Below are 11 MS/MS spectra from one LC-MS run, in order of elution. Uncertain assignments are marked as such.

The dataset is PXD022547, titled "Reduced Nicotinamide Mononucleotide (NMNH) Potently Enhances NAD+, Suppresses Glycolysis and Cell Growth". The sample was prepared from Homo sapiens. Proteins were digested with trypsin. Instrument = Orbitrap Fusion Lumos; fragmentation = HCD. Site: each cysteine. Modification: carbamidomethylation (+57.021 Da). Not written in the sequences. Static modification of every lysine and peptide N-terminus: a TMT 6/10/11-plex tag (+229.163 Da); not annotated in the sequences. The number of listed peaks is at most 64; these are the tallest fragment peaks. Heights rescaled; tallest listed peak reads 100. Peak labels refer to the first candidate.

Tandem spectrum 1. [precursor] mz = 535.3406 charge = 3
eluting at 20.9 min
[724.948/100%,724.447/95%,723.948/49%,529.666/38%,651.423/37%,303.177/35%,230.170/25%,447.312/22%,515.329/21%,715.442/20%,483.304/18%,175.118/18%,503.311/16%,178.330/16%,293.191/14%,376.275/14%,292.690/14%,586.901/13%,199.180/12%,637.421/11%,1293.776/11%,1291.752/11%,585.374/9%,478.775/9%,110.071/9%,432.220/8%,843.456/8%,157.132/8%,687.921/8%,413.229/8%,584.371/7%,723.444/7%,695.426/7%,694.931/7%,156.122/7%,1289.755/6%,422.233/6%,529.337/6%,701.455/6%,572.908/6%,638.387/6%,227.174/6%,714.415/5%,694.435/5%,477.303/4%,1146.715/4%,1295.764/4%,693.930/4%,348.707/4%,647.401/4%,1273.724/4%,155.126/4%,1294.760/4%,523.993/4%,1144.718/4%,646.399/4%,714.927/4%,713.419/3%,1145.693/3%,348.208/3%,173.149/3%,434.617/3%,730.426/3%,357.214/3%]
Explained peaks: y1 at 175.118, y2 at 303.177, y3 at 432.220, y6(2+) at 638.387, b4(2+) at 586.901, b5(2+) at 651.423, b6(2+) at 715.442, prec-H2O(3+) at 529.337, prec-NH3(3+) at 529.666, cleaved tag at 230.170
Possible sequences:
#1 VKKEEQR | 45%

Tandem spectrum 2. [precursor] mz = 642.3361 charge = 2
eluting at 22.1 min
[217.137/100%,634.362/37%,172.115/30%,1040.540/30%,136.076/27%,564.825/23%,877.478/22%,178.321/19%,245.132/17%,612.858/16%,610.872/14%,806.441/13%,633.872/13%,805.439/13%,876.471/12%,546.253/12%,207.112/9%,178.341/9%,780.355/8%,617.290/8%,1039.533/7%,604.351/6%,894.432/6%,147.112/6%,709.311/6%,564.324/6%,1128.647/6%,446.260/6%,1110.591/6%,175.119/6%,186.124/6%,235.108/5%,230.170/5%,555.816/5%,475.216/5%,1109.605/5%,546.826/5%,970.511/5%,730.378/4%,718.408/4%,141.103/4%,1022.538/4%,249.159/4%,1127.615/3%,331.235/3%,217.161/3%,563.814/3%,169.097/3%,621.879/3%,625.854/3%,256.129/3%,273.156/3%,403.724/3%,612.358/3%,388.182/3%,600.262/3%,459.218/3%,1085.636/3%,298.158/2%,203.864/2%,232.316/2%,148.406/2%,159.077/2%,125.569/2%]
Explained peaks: nothing assigned
Possible sequences: not identified

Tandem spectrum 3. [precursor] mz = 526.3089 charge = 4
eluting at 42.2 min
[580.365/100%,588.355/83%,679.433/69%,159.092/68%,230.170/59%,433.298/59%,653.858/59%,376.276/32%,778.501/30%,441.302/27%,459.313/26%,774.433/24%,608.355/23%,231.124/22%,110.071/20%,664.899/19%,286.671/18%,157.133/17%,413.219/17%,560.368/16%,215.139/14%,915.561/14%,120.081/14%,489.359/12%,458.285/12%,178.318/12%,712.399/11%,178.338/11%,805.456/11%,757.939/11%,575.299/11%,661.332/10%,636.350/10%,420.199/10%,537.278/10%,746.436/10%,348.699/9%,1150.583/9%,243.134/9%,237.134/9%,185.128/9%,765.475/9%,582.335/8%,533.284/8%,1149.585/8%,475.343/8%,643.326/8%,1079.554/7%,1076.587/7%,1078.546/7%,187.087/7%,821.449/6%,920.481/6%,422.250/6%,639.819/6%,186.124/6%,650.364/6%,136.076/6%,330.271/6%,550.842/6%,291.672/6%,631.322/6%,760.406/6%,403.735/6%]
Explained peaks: nothing assigned
Possible sequences: none found

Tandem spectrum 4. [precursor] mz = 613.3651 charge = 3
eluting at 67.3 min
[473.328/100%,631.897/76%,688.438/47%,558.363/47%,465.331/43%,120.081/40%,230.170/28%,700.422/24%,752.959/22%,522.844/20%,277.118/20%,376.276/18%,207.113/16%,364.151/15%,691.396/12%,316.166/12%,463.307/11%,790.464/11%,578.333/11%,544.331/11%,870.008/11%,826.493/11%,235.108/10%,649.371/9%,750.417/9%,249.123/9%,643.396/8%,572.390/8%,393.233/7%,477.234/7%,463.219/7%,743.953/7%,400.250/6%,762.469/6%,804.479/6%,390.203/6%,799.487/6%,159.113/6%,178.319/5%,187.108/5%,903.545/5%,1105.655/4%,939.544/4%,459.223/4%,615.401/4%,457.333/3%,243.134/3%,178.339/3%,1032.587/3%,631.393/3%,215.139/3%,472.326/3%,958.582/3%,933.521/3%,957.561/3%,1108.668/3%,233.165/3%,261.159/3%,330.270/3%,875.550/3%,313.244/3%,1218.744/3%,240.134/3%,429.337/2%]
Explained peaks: nothing assigned
Possible sequences: unknown

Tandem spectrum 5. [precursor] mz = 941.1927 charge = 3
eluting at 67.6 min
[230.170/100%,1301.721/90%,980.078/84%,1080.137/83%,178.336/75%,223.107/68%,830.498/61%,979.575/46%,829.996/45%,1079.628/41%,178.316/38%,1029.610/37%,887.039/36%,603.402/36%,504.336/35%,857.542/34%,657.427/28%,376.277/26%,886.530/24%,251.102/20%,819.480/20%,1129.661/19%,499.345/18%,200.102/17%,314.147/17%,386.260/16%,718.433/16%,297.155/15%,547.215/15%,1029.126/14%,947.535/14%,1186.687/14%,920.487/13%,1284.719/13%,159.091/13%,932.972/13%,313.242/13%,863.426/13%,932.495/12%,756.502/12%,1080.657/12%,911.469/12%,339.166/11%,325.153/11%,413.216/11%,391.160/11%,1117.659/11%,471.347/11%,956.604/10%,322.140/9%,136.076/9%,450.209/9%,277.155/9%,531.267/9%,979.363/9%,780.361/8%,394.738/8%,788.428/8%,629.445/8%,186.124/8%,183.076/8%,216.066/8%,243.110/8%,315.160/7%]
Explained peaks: nothing assigned
Possible sequences: unassigned

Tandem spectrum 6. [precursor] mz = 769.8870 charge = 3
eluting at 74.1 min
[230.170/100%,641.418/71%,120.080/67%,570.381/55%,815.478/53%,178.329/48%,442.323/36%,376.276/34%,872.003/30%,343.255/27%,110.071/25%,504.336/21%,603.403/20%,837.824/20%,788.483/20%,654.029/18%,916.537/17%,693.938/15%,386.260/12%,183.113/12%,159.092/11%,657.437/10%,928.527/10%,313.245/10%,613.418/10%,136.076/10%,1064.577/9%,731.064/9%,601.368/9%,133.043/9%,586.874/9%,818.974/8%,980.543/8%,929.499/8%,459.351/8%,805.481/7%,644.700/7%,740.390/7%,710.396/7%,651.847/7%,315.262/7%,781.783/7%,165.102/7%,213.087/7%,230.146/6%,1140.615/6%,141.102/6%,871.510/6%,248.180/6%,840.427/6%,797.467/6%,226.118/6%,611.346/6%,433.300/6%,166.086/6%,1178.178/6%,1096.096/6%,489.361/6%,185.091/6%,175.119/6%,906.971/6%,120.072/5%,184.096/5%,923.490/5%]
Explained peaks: nothing assigned
Possible sequences: not identified

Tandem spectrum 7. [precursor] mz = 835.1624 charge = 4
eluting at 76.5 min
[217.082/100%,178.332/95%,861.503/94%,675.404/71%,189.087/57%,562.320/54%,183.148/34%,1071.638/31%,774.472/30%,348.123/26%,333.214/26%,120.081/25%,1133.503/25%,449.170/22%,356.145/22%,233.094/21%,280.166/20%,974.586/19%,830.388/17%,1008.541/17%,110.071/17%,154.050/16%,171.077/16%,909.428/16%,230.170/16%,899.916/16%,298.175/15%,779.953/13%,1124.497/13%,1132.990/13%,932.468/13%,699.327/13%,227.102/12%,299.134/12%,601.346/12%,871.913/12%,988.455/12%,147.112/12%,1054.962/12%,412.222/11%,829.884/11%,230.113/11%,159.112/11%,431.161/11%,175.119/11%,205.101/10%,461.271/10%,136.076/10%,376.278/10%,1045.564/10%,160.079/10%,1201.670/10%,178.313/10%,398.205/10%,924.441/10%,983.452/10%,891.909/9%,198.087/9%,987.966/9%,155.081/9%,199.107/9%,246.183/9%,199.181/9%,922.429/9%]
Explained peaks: nothing assigned
Possible sequences: unassigned

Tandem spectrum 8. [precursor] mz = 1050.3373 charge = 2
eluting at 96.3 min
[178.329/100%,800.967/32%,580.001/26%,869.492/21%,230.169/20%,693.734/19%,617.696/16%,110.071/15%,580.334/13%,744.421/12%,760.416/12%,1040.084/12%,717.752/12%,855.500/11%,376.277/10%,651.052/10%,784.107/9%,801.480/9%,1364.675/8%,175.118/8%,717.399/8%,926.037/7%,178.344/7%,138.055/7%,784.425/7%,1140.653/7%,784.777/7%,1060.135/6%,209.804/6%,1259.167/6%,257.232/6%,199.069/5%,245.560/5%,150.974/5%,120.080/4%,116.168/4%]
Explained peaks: nothing assigned
Possible sequences: unknown

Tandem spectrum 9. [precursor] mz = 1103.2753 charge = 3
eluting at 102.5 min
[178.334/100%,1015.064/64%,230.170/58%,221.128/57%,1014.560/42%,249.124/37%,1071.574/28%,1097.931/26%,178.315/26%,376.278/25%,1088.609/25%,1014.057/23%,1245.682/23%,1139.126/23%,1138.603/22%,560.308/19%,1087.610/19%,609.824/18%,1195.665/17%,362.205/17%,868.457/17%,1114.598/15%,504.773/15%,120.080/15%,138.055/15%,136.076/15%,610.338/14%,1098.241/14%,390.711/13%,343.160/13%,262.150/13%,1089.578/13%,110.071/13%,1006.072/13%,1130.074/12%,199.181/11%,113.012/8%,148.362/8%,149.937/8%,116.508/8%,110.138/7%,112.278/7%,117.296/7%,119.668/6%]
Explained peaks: nothing assigned
Possible sequences: no peptide assigned

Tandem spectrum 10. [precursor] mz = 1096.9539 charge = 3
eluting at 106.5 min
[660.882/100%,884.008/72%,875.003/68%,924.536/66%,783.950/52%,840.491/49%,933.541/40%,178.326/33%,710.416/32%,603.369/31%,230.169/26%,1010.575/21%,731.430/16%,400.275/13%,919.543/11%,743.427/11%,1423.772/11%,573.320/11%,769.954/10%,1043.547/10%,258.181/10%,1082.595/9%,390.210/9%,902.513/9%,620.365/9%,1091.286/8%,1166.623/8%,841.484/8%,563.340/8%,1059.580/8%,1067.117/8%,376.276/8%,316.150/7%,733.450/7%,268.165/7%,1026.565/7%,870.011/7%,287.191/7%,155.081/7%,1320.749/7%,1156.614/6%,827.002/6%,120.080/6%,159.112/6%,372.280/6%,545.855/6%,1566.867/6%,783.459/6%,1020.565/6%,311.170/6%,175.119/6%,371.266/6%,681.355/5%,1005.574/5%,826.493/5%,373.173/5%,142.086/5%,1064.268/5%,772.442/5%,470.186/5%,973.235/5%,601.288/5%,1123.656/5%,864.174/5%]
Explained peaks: nothing assigned
Possible sequences: no peptide assigned

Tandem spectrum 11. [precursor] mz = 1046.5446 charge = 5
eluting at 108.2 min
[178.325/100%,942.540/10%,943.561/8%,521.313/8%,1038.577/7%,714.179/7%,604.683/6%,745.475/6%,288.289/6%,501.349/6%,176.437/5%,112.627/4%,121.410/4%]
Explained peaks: nothing assigned
Possible sequences: no peptide assigned